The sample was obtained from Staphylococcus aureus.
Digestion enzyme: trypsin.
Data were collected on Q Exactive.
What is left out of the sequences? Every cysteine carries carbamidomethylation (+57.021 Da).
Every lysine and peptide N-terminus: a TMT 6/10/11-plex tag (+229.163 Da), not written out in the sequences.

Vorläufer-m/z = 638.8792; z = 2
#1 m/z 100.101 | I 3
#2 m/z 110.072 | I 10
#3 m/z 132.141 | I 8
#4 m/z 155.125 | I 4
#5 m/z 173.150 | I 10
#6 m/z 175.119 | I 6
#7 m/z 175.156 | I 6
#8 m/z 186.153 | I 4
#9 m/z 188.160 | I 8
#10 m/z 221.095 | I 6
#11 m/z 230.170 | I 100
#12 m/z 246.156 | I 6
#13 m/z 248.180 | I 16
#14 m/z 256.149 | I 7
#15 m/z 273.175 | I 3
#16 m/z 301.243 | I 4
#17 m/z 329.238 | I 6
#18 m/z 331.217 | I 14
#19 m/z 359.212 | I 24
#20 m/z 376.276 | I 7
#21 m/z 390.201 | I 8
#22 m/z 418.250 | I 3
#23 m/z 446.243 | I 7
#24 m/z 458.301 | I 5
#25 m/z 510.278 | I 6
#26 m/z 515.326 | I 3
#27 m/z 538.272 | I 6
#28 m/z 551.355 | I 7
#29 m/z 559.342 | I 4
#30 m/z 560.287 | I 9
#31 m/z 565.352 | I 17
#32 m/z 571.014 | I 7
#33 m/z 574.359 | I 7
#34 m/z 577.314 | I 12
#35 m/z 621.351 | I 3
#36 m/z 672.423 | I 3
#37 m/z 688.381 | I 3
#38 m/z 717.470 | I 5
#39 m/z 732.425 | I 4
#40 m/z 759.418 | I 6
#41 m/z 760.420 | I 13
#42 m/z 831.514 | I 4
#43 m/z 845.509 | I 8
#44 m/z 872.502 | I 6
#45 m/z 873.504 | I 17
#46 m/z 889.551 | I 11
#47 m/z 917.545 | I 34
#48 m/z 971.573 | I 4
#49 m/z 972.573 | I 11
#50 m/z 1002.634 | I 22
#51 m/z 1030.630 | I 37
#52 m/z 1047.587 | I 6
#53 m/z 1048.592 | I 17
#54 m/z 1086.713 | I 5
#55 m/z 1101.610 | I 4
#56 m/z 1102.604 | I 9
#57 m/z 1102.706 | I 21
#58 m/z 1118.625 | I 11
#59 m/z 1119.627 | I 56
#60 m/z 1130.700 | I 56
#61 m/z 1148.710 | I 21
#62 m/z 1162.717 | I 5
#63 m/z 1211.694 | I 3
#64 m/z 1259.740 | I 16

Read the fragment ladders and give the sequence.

Neutral precursor mass: 1275.744 Da, from m/z 638.8792 at charge 2+.

b series, N-terminal end first, starting from the mass of a proton (1.007):
b1 359.212: +358.205 = E with the terminal +229.16
b2 446.243: +87.031 = S
b3 560.287: +114.044 = N
b4 917.545: +357.258 = K(+229.16)
b5 1030.630: +113.085 = L/I
Last b -> MH+ - H2O (whole peptide): 228.11 = a gap, perhaps D + L/I, or E + V, or M + P

These steps get as far as ESNKL<gap 228.11>, leaving the gaps open. Each L may be isoleucine.

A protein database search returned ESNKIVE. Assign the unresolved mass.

228.11: VE, 228.111 by calculation
The whole peptide comes to 1275.744 Da, against 1275.744 measured.

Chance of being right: 0.98
Peak identities: cleaved tag at 230.17 | a1 at 331.22 | b1 at 359.21 | a2 at 418.25 | b2 at 446.24 | int(SNK) at 559.34 | b3 at 560.29 | b6++ at 565.35 | int(SNKI) at 672.42 | y4 at 717.47 | y5 at 831.51 | a4 at 889.55 | b4 at 917.55 | a5 at 1002.63 | b5 at 1030.63